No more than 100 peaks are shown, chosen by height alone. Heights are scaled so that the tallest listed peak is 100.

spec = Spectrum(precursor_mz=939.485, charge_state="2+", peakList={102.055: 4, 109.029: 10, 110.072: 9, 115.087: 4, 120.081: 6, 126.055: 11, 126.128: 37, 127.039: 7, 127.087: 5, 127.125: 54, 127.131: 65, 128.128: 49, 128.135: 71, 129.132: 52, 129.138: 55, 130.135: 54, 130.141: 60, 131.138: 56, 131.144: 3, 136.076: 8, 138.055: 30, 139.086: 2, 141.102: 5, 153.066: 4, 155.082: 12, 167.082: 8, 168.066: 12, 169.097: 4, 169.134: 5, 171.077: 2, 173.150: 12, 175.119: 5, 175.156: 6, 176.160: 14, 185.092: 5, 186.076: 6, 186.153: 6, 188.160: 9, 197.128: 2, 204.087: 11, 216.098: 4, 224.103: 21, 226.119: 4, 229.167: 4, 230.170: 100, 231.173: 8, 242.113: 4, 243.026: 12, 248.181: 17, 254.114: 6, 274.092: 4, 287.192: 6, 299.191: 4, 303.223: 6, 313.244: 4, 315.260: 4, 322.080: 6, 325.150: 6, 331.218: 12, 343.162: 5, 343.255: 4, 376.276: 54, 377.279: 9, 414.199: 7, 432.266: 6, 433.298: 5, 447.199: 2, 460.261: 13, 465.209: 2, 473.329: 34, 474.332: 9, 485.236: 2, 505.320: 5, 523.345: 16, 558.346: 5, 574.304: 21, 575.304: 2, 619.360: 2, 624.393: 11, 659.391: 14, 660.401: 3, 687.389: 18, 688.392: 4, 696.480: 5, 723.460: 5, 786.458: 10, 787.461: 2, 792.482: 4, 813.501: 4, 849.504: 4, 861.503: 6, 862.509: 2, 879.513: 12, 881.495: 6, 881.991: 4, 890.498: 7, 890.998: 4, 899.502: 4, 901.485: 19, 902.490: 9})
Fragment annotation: 376.276 y1+ +K[TMT6plex] | 523.345 y2+ +F | 624.393 y3+ +T | 723.460 y4+ +V | 331.218 b1+ +[TMT6plex]-T | 460.261 b2+ +E | 574.304 b3+ +N | 687.389 b4+ +L | 786.458 b5+ +V | 901.485 b6+ +D | 792.482 y5-H3PO4+ | 879.513 y6-H3PO4+ | 303.223 a1+ | 432.266 a2+ | 659.391 a4+ | 890.498 p-H3PO4++ | 102.055 imm(E) | 120.081 imm(F) | 230.170 whole tag | 126.128 tag reporter | 127.125 tag reporter | 127.131 tag reporter | 128.128 tag reporter | 128.135 tag reporter | 129.132 tag reporter | 129.138 tag reporter | 130.135 tag reporter | 130.141 tag reporter | 131.138 tag reporter | 131.144 tag reporter | 231.173 whole tag M+1 | 377.279 y1+ M+1 | 575.304 b3+ M+1 | 660.401 a4+ M+1 | 688.392 b4+ M+1 | 787.461 b5+ M+1 | 890.998 p-H3PO4++ M+1 | 902.490 b6+ M+1
What it could be:
1. [TMT6plex]-TENLVDSS[Phospho]VTFK[TMT6plex] [probable]
2. [TMT6plex]-TENLVDS[Phospho]SVTFK[TMT6plex] [outside chance]
Too few site-determining ions to place the modification firmly.
Molecular formula: C74[13C]8H135N16[15N]2O29P | Theoretical neutral mass: 1876.9589 Da | Matched intensity: 68% | Backbone bonds with an ion: 10 of 11 | Taxon: Homo sapiens | Order taken from the database: S7-S8

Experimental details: The sample was obtained from Homo sapiens. The sample: strain: MCF-7; material: cells; mixed conditions: estrogen; estrogen plus rapamycin. Acquisition instrument: Q Exactive.